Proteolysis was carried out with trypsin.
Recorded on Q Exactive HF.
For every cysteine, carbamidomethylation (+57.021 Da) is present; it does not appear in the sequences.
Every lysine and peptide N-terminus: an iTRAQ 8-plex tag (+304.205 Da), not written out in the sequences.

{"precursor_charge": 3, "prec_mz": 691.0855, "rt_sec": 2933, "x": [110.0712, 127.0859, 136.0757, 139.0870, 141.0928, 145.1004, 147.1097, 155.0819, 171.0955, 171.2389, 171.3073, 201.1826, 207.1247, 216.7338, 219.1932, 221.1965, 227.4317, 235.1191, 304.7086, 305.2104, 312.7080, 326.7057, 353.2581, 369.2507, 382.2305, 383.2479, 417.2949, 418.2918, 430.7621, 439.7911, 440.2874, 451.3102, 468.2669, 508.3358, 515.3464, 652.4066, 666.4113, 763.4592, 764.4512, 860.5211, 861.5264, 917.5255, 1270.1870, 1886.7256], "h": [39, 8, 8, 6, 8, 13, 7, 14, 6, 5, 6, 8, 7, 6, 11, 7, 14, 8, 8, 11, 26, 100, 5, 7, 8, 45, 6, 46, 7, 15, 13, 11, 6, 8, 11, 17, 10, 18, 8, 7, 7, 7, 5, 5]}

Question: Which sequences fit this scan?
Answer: LPHLLLYGPPGTGK
Conf.: firm

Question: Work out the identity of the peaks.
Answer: 110.0712 = Imm-H; 127.0859 = internal GP-CO; 136.0757 = Imm-Y; 155.0819 = internal GP; 207.1247 = internal PH-CO; 235.1191 = internal PH; 305.2104 = tag ion; 326.7057 = b3++; 382.2305 = y5++; 383.2479 = b4++; 418.2918 = b1; 430.7621 = y6++; 439.7911 = b5++; 451.3102 = y1; 508.3358 = y2; 515.3464 = b2; 652.4066 = b3; 666.4113 = y4; 763.4592 = y5; 860.5211 = y6; 861.5264 = y6 isotope; 917.5255 = y7